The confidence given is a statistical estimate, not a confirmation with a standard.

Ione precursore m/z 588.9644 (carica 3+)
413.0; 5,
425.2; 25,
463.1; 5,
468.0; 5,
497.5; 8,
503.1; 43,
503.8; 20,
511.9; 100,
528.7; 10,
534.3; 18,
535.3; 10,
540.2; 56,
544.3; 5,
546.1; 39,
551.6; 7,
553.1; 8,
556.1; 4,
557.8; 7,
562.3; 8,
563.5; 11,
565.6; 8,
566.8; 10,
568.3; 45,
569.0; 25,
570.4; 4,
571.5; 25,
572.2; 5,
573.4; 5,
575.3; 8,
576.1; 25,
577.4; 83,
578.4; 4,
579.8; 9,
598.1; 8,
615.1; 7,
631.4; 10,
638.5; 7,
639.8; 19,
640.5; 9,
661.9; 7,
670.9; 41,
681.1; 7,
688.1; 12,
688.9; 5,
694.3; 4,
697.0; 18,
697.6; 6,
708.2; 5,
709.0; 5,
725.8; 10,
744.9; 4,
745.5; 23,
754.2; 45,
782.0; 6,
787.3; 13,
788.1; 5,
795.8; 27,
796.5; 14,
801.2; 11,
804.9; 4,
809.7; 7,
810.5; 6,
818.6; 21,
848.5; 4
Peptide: [Acetyl]-SENNQKPTRQDLHR (confidence 99%)
Modified residues: acetylation on the N-terminus | Precursor mass error: +2.9 ppm | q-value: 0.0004 | Protein: Uncharacterized protein DUF1510 (C8U37_10586, A0A2T5IMY9) | Species: Trichococcus patagoniensis | Observed mass: 1763.871 Da
Marked peaks:
  425.2 y3+
  503.1 y12+++ or y8-H2O++
  511.9 y8++
  540.2 y4+
  546.1 y13+++
  576.1 y9++
  615.1 b5+
  639.8 y10++
  670.9 b11++
  697.0 y11++
  754.2 y12++
  795.8 b13++
  818.6 y13++

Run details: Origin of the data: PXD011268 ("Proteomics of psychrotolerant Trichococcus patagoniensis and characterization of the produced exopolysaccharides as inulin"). Sample from Trichococcus patagoniensis. Experimental condition: strain: DSM 18806T; material: cells; treatment: growth at 30 °C; extract: French press lysate, in-gel tryptic digest; fraction: gel slice b. The protease used was trypsin. Acquisition details: instrument LTQ Orbitrap, fragmentation CID. Fragment tolerance: 0.5 m/z.